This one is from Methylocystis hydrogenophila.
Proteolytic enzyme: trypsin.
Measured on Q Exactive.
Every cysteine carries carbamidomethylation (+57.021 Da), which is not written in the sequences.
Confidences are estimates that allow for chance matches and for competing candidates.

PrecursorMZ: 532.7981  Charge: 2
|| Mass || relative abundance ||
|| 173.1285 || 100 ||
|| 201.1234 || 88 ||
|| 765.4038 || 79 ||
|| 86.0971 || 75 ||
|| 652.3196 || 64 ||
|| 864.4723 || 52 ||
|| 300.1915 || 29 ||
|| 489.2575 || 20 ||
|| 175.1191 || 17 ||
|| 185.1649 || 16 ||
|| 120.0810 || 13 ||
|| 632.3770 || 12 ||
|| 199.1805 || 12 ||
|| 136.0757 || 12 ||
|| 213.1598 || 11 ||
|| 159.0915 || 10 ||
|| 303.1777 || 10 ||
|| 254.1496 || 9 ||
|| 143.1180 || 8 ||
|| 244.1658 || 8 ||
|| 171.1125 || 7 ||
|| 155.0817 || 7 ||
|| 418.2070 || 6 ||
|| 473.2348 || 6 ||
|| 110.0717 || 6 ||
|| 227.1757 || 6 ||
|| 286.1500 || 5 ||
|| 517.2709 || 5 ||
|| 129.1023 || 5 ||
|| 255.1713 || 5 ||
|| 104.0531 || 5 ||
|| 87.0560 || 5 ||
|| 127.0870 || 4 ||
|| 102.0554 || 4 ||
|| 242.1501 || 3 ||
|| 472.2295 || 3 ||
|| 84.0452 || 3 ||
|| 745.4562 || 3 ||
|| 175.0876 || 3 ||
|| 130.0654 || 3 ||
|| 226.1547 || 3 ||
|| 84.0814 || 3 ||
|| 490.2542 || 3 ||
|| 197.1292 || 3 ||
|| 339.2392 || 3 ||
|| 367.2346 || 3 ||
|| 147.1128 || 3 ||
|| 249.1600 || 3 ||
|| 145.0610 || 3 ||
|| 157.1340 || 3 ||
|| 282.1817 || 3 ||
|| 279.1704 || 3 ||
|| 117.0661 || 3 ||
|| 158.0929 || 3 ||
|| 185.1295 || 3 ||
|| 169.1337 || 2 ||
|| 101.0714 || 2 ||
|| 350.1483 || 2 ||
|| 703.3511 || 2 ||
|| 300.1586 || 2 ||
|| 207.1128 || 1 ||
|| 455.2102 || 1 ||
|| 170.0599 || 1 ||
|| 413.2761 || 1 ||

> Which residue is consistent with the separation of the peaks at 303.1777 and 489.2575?
gap=186.0798; residue=tryptophan (W); residue mass=186.0793

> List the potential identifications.
SLVLYWQR [high]

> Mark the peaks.
* 84.0452 = immonium Q-NH3
* 86.0971 = immonium L/I
* 101.0714 = immonium Q
* 136.0757 = immonium Y
* 158.0929 = y1-NH3
* 159.0915 = immonium W
* 173.1285 = a2
* 175.1191 = y1
* 185.1649 = int(LV-CO)
* 201.1234 = b2
* 213.1598 = int(LV)
* 282.1817 = b3-H2O
* 286.1500 = y2-NH3
* 300.1915 = b3
* 303.1777 = y2
* 350.1483 = int(YW)
* 413.2761 = b4
* 472.2295 = y3-NH3
* 489.2575 = y3
* 652.3196 = y4
* 765.4038 = y5
* 864.4723 = y6